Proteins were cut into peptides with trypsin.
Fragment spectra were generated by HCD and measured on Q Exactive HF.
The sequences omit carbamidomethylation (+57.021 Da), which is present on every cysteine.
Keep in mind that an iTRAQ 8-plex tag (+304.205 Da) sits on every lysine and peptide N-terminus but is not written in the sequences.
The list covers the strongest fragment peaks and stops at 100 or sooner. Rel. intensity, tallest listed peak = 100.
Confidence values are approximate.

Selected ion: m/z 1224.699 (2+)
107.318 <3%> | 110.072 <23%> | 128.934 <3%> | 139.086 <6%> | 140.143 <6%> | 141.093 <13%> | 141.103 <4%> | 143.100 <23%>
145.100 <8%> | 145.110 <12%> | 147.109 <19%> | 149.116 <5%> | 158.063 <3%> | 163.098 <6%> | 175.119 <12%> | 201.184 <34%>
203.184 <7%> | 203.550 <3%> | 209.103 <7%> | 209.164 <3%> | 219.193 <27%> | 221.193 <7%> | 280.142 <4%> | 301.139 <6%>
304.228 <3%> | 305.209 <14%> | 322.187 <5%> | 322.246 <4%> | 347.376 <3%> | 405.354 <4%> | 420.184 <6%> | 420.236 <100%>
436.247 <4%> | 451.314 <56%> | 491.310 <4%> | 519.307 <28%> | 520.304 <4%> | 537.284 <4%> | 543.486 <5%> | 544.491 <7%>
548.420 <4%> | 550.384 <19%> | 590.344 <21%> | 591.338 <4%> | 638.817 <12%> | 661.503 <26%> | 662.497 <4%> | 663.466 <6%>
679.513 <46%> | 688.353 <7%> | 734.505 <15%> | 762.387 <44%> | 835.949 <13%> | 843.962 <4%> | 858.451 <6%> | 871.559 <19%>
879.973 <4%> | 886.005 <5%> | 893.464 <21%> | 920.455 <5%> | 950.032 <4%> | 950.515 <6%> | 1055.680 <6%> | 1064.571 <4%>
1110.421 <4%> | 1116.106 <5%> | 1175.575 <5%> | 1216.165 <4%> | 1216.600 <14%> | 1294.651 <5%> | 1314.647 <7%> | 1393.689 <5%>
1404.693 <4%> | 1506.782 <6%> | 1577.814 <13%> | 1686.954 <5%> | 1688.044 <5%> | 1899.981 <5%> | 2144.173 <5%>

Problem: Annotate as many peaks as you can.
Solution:
451.314,y1 +K
550.384,y2 +V
663.466,y3 +I
734.505,y4 +A
871.559,y5 +H
1055.680,y7 +LA
420.236,b1 +D
519.307,b2 +V
590.344,b3 +A
762.387,b5 +GD
920.455,b7 +GT
1393.689,b12
1506.782,b13 +L
1577.814,b14 +A
893.464,b16^2+ +HA
1175.575,b10-H2O
491.310,a2
1216.165,precursor-NH3^2+
209.103,int. AH
322.187,int. LAH
110.072,immonium H
305.209,tag ion

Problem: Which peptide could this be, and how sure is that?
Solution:
1) DVAGDGTTTATVLAHAIVK	0.99